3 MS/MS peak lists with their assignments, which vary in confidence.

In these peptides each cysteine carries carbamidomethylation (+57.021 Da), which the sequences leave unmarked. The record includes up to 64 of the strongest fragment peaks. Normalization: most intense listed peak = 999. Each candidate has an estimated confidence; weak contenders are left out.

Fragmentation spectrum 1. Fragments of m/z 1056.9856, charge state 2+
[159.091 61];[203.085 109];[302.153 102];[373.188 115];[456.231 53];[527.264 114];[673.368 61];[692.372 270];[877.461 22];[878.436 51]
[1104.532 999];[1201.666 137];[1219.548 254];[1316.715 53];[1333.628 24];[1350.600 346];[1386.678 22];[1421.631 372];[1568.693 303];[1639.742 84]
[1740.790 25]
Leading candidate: AMVATAFAMDPEADGFEALR
Certainty: 0.99
Backbone bonds with an ion: 10 of 19; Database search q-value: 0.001
Fragment matches: b2 203.085; b3 302.153; b4 373.188; b5-H2O 456.231; b6-H2O 527.264; y6 692.372; y8 878.436; y10 1104.532; y11 1219.548; y12 1350.600; y14 1568.693; y15 1639.742; y16 1740.790

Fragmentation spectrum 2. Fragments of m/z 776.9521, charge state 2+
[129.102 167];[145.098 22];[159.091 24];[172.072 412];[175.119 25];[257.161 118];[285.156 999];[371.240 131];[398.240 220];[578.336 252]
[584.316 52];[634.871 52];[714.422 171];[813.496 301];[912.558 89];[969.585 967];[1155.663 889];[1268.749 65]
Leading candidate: GNLLWGVVTNKPVR
Certainty: 0.70
Runners-up: GNLIWGVVTNKPVR (0.30)
Leucine and isoleucine cannot be told apart here.
Fragment matches (first sequence): imm. W 159.091; b2 172.072; y1 175.119; a3 257.161; b3 285.156; y3 371.240; b4 398.240; y10²⁺ 578.336; b5 584.316; y11²⁺ 634.871; y6 714.422; y7 813.496; y8 912.558; y9 969.585; y10 1155.663; y11 1268.749

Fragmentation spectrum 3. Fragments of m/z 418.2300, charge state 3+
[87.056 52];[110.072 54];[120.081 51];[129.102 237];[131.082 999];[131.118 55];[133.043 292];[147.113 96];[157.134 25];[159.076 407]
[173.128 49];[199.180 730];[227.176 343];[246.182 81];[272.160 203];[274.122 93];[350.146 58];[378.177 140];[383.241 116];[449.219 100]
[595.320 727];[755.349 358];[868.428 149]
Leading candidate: SALLICPDHVK
Certainty: 0.99
Backbone bonds with an ion: 8 of 10; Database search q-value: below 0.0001
Fragment matches: imm. H 110.072; y1-H2O 129.102; a2 131.082; imm. C(cam) 133.043; y1 147.113; b2 159.076; internal LL-CO 199.180; internal LL 227.176; y2 246.182; b3 272.160; internal IC 274.122; internal PDH 350.146; y6²⁺ 378.177; y3 383.241; y5 595.320; y6 755.349; y7 868.428

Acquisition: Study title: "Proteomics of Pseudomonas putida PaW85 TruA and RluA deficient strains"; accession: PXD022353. The biological material was derived from Pseudomonas putida KT2440. Protein cleavage by trypsin. Instrument = LTQ Orbitrap XL.